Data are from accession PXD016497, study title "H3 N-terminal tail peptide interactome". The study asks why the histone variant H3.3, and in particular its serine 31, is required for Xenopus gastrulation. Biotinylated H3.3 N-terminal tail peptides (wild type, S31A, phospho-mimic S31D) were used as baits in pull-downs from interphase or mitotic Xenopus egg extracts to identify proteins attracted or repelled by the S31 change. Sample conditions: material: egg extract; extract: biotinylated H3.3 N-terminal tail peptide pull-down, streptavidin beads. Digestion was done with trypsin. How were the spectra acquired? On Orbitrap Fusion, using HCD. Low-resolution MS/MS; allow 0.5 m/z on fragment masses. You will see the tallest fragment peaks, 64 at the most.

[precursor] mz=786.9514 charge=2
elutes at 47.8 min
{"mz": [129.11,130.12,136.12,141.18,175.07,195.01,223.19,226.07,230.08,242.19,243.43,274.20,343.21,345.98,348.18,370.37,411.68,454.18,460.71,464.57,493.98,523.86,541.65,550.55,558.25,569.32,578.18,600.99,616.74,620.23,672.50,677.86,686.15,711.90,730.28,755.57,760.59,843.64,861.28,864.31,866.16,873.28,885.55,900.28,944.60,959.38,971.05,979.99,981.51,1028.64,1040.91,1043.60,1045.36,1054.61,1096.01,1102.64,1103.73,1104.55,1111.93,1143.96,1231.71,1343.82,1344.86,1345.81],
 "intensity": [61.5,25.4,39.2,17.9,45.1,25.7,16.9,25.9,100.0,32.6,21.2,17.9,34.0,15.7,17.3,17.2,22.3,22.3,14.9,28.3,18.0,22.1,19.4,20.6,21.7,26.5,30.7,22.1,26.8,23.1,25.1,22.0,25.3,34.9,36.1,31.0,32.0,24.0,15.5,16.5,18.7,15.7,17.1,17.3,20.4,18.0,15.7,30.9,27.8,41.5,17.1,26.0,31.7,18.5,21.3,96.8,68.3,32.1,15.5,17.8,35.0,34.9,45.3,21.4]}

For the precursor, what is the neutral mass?
Applying (m/z − 1.00728) × 2 yields 1571.888 Da.

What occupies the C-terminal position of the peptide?
Arginine [R].

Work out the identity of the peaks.
175.07 -> y1 | 230.08 -> b2 | 274.20 -> y2 | 343.21 -> b3 | 454.18 -> b4-NH3 | 672.50 -> y12(2+) | 730.28 -> y6 or b7 | 843.64 -> y7 | 1045.36 -> y9 | 1102.64 -> y10 | 1103.73 -> y10 isotope | 1343.82 -> y12

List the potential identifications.
TQLKGSDLEITLVR
Assignment confidence: almost certain, 99%

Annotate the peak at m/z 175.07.
m/z: 175.07 | Ion: y1 | Description: the last residue (R), charge 1+

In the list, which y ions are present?
y1, y2, y7, y9, y10 and y12.